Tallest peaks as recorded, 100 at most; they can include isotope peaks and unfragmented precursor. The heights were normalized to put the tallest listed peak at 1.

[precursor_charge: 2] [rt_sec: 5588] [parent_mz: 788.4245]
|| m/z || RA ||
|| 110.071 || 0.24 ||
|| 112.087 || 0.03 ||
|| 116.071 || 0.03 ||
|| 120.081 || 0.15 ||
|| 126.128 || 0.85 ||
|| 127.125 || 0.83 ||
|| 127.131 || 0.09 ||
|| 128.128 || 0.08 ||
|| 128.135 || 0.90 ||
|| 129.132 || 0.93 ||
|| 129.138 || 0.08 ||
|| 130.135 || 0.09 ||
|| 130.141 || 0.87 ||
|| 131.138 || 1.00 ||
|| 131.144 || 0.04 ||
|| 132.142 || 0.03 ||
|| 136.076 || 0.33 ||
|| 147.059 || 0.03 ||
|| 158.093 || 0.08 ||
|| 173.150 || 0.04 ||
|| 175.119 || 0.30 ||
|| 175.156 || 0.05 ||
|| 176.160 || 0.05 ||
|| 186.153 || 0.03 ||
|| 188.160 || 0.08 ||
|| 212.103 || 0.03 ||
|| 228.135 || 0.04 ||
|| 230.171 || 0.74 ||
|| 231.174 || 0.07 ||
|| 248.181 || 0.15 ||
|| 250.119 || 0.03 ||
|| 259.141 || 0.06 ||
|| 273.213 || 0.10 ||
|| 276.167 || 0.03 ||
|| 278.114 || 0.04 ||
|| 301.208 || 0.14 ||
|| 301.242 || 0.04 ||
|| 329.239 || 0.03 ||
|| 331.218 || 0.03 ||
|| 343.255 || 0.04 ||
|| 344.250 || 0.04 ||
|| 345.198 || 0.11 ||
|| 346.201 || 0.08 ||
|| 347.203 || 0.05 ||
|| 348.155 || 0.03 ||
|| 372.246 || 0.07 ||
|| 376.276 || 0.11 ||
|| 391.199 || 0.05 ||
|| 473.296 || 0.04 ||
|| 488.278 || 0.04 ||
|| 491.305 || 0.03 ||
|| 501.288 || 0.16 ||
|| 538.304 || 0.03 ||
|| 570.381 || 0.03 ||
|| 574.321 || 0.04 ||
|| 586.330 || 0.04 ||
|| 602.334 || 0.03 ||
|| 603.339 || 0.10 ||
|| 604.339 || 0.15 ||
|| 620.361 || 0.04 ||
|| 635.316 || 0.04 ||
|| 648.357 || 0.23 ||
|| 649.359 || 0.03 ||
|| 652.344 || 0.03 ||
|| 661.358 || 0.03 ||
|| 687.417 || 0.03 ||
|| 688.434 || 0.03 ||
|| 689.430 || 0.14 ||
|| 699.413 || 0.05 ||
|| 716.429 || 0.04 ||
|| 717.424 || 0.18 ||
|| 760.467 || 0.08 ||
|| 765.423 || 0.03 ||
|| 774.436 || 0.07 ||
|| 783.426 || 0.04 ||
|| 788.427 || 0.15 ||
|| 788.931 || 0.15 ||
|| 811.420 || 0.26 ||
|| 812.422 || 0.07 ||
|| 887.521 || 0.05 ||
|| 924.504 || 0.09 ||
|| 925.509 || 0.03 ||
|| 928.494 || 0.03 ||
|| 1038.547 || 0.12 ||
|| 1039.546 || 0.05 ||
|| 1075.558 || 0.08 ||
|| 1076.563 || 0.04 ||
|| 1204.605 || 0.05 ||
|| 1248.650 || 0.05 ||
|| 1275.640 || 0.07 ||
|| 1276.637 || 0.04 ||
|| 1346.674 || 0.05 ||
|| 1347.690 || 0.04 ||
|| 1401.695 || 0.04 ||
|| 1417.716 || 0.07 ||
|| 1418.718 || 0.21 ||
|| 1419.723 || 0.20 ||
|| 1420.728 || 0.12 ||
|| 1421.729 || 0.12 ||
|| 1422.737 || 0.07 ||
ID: (tmt)-AAEFYINYVTR 0.99
Monoisotopic mass: 1574.8296 Da
Error: +3.1 ppm
Share of listed intensity explained: 74%
Taxon: Homo sapiens
Matched peaks:
175.119: y1+
276.167: y2+
538.304: y4+
652.344: y5+
765.423: y6+
928.494: y7+
1075.558: y8+
1204.605: y9+
1275.640: y10+
301.208: b1+
372.246: b2+
501.288: b3+
648.357: b4+
811.420: b5+
924.504: b6+
1038.547: b7+
158.093: y1-NH3+
259.141: y2-NH3+
635.316: y5-NH3+
273.213: a1+
344.250: a2+
473.296: a3+
620.361: a4+
783.426: a5+
788.427: parent++
348.155: int. AEF
391.199: int. YIN
112.087: imm(R-NH3)
120.081: imm(F)
136.076: imm(Y)
230.171: intact tag
126.128: reporter
127.125: reporter
127.131: reporter
128.128: reporter
128.135: reporter
129.132: reporter
129.138: reporter
130.135: reporter
130.141: reporter
131.138: reporter
131.144: reporter
132.142: reporter iso1
231.174: intact tag iso1
649.359: b4+ iso1
788.931: parent++ iso1
812.422: b5+ iso1
925.509: b6+ iso1
1039.546: b7+ iso1
1076.563: y8+ iso1
1276.637: y10+ iso1

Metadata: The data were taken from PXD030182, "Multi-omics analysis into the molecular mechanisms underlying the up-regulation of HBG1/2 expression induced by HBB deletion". Sample source (organism): Homo sapiens. Conditions of this sample: strain: HUDEP2; material: cells; mixed conditions: wild type and HBB knockout. The digesting enzyme was trypsin. Setup: LTQ Orbitrap, HCD.